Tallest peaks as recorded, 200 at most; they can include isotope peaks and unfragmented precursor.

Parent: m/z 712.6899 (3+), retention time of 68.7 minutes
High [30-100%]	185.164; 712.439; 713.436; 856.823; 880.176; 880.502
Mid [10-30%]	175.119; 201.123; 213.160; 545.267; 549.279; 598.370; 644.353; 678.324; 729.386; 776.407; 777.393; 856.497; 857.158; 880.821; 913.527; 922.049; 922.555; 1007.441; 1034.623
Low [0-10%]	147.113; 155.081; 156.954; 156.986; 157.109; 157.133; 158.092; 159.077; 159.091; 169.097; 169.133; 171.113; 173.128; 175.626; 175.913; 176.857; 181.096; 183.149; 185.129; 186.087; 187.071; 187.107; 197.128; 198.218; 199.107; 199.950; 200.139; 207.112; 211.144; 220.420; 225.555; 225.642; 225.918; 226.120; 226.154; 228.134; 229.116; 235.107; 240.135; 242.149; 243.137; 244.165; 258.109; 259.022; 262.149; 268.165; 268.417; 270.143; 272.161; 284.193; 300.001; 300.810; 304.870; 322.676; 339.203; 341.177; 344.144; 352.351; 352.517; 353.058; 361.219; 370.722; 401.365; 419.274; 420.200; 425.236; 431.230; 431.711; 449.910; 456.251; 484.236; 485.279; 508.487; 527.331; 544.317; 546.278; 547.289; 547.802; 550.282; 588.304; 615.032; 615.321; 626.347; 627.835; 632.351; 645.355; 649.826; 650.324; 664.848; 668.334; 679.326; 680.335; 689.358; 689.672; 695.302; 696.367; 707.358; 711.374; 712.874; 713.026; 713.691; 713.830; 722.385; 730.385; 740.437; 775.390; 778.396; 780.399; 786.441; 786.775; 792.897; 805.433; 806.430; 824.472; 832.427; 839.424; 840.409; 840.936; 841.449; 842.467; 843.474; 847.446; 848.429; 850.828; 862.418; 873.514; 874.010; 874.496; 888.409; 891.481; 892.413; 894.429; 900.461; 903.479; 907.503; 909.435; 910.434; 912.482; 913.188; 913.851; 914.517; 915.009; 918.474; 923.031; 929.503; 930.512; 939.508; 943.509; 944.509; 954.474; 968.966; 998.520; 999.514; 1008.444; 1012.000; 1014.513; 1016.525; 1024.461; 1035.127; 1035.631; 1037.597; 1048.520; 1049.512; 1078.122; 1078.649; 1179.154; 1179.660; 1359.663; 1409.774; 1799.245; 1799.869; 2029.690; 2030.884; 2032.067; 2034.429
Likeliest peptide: VRASLSDLSSLDDVEGMSVR
Chance of being right: 99%
Modifications: none
Molecular formula: C87H150N26O34S
Calculated monoisotopic mass: 2135.0528 Da
Backbone bonds with an ion: 12 of 19
From protein: E3 ubiquitin-protein ligase RNF34 (RNF34, Q969K3)
Species: Homo sapiens
Fragment ions:
157.109: y1-H2O
158.092: y1-NH3
175.119: y1
361.219: y3
456.251: b9-H2O 2+
527.331: b5
549.279: y5
550.282: y5 isotope
678.324: y6
679.326: y6 isotope
680.335: y6 2nd isotope
729.386: b7
730.385: b7 isotope
777.393: y7
778.396: y7 isotope
824.472: b8-H2O
842.467: b8
843.474: b8 isotope
892.413: y8
912.482: b9-NH3
929.503: b9
930.512: b9 isotope
998.520: b10-H2O
1007.441: y9
1008.444: y9 isotope
1016.525: b10
1359.663: b13

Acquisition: The sample originates from Homo sapiens. Sample details: strain: HEK293; material: cell lysate; extract: GFP-Trap affinity pull-down. The enzyme used for digestion was trypsin. Fragment spectra were generated by HCD and measured on Q Exactive HF-X.